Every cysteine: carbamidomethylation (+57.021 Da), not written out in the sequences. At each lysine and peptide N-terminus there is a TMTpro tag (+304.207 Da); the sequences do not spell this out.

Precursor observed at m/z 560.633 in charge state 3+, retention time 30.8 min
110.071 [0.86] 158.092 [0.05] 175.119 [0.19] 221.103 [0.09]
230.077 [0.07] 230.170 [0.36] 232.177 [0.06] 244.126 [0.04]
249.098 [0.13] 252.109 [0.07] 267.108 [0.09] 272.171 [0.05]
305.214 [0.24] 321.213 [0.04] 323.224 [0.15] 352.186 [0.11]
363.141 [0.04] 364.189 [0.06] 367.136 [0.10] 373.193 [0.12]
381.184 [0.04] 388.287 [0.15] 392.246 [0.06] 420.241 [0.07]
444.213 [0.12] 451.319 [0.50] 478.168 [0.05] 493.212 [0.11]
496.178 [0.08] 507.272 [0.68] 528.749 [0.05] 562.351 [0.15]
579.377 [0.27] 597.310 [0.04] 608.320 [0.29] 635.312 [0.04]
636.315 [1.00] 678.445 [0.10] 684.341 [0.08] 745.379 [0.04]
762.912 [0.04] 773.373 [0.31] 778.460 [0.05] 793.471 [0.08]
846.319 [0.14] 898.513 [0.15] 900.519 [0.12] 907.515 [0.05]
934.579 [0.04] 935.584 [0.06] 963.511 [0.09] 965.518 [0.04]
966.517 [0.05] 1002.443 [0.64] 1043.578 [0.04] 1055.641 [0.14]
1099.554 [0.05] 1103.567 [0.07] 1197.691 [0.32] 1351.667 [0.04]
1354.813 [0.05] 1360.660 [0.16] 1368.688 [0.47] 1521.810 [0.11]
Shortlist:
1. SDEHNDVQK	0.99
PTMs: only the fixed ones
Chemical formula: C58[13C]14H116N16[15N]4O25
Theoretical neutral mass: 1678.8772 Da
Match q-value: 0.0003
Measured neutral mass: 1678.877 Da
Residues the ladder does not order: none
Fragment matches: H immonium = 110.071 | internal-ND = 230.077 | internal-EH-H2O = 249.098 | internal-HN = 252.109 | internal-EH = 267.108 | whole tag = 305.214 | internal-HND = 367.136 | b1 = 392.246 | b5++ = 444.213 | y1 = 451.319 | b6-NH3++ = 493.212 | internal-DEHN = 496.178 | b2 = 507.272 | y2-NH3 = 562.351 | y2 = 579.377 | a3 = 608.320 | b3 = 636.315 | y3 = 678.445 | a4 = 745.379 | b4 = 773.373 | y4 = 793.471 | y5 = 907.515 | b6 = 1002.443

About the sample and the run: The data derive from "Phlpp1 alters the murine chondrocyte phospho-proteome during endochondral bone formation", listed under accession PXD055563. The sample derives from Mus musculus. Sample conditions: material: chondrocytes; extract: total protein (unenriched); fraction: 02. Peptides were generated by digestion with trypsin. The mass spectrometer used for acquisition was Orbitrap Fusion Lumos.